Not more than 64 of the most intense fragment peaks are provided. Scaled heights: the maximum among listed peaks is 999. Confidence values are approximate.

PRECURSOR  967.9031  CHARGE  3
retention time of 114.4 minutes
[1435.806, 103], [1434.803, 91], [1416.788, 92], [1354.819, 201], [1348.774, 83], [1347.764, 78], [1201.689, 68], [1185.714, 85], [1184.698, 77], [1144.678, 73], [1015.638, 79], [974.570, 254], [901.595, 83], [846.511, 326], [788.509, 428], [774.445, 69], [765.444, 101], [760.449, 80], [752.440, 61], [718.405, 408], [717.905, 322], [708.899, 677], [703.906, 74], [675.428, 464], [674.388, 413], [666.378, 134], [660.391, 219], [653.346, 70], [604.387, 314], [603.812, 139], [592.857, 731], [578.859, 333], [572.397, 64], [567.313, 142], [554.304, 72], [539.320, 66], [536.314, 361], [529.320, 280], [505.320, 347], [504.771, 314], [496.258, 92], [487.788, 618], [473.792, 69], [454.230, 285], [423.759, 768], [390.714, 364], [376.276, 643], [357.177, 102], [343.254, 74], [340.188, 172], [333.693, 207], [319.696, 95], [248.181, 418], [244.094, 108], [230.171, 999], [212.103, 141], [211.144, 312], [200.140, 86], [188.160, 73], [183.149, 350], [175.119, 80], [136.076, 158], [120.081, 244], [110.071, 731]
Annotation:
m/z 136.08: imm Y
m/z 183.15: int. PL-CO
m/z 211.14: int. PL
m/z 230.17: intact tag
m/z 244.09: int. DQ
m/z 340.19: int. PIE
m/z 357.18: int. IEN
m/z 376.28: y1
m/z 423.76: b4++
m/z 454.23: int. DQPL
m/z 487.79: b5++
m/z 505.32: y2
m/z 536.31: b6++
m/z 567.31: int. PIENI
m/z 592.86: b7++
m/z 604.39: y3
m/z 674.39: b8++
m/z 675.43: y4
m/z 708.90: b9-H2O++
m/z 717.91: b9++
m/z 718.41: b9++ iso1
m/z 765.44: b10-H2O++
m/z 774.45: b10++
m/z 788.51: y5
m/z 846.51: b4
m/z 901.60: y6
m/z 974.57: b5
m/z 1015.64: y7
m/z 1144.68: y8
m/z 1184.70: b7
m/z 1347.76: b8
m/z 1348.77: b8 iso1
m/z 1354.82: y10
m/z 1416.79: b9-H2O
m/z 1434.80: b9
m/z 1435.81: b9 iso1
Call: (+229.16)-SK(+229.16)GDQPLYSIPIENILAVEK(+229.16)
P(correct): 99%
Chemical formula: C124[13C]12H224N27[15N]3O38
Monoisotopic mass: 2900.6831 Da
Error: +1.5 ppm
Backbone bonds with an ion: 15 of 19
Measured neutral mass: 2900.687 Da

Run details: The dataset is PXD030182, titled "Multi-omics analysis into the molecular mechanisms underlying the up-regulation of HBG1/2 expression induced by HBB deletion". The origin of the sample is Homo sapiens. Experimental condition: strain: HUDEP2; material: cells; mixed conditions: wild type and HBB knockout. Proteins were cut into peptides with trypsin. Note that the data were acquired on LTQ Orbitrap with HCD fragmentation.